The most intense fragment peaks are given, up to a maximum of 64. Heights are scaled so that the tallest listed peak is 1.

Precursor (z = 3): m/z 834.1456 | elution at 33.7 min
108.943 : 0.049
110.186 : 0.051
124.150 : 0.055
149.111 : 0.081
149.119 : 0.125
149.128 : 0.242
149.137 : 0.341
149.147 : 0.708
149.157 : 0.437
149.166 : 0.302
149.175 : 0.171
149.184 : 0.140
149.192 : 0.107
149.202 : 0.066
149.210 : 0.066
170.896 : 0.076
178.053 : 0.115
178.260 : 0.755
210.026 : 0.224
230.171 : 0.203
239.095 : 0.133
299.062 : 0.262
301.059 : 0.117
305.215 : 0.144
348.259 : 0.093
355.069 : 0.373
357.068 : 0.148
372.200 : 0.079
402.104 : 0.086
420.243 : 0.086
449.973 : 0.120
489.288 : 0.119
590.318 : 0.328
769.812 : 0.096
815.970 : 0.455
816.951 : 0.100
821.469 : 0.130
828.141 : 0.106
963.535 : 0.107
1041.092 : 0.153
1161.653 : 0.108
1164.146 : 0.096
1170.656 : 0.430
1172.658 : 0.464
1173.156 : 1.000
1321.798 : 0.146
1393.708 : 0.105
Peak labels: 821.469 (y5); 489.288 (y6 2+); 590.318 (y8 2+); 1041.092 (y14 2+); 420.243 (b1); 1321.798 (b7); 828.141 (prec-H2O 3+); 305.215 (intact tag)
Top hit: [TMTpro]-DVGK[TMTpro]VVDSDRPEGSK[TMTpro] (90%)
Formula: C89[13C]21H185N23[15N]6O35 | Theoretical neutral mass: 2499.4115 Da | Measured neutral mass: 2499.415 Da | Stretches of unproven order: V2-D7, S8-D9, P11-K15

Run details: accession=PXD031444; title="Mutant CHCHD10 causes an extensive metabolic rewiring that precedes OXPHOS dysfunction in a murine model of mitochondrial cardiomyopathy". The material is from Mus musculus. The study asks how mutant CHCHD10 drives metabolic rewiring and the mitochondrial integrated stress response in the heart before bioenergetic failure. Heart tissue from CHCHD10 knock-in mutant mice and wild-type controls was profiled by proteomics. Digestion of the proteins employed trypsin. The peptide ions were fragmented by HCD; the mass spectrometer was Orbitrap Fusion Lumos.